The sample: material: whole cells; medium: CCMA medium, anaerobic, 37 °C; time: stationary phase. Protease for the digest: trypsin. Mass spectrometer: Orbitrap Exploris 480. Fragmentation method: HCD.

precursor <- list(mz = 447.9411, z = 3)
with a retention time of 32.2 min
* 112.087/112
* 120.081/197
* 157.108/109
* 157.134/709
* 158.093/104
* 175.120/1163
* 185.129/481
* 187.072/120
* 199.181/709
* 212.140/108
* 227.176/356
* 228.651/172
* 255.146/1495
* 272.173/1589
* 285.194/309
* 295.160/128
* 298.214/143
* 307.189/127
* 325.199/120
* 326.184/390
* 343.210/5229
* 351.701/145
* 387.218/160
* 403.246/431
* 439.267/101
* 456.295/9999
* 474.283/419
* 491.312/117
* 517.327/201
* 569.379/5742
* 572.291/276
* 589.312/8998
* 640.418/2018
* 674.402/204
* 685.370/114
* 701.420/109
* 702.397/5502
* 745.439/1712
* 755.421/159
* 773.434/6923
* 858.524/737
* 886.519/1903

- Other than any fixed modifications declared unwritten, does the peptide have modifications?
  None to report.

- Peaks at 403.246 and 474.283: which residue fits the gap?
  Peak-to-peak difference 71.037; matches alanine (A), residue mass 71.037.

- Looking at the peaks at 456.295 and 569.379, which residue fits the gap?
  Difference 113.084, in line with leucine or isoleucine (L/I) (residue mass 113.084).

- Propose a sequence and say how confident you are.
  RFVADLALLAPR, firm

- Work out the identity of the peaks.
  112.087 imm. R-NH3, 120.081 imm. F, 157.108 y1-H2O, 157.134 int(LA-CO), 158.093 y1-NH3, 175.120 y1, 185.129 int(LA), 187.072 int(AD), 199.181 int(LL-CO), 227.176 int(LL), 228.651 y4^2, 255.146 y2-NH3, 272.173 y2, 285.194 y5^2, 295.160 b5^2, 298.214 int(LAL), 325.199 y3-H2O, 326.184 y3-NH3, 343.210 y3, 351.701 b6^2, 387.218 b7^2, 403.246 b3, 439.267 y4-NH3, 456.295 y4, 474.283 b4, 569.379 y5, 572.291 b5-NH3, 589.312 b5, 640.418 y6, 674.402 a6, 685.370 b6-NH3, 702.397 b6, 745.439 a7, 755.421 b7-H2O, 773.434 b7, 858.524 a8, 886.519 b8

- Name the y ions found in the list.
  y1, y2, y3, y4, y5 and y6.

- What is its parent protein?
  AhpF family protein/thioredoxin reductase (DVU_0283, Q72FD1, Nitratidesulfovibrio vulgaris), residues 152 to 163.

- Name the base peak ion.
  mz=456.295; ion=y4; description=the last 4 residues (LAPR), charge 1+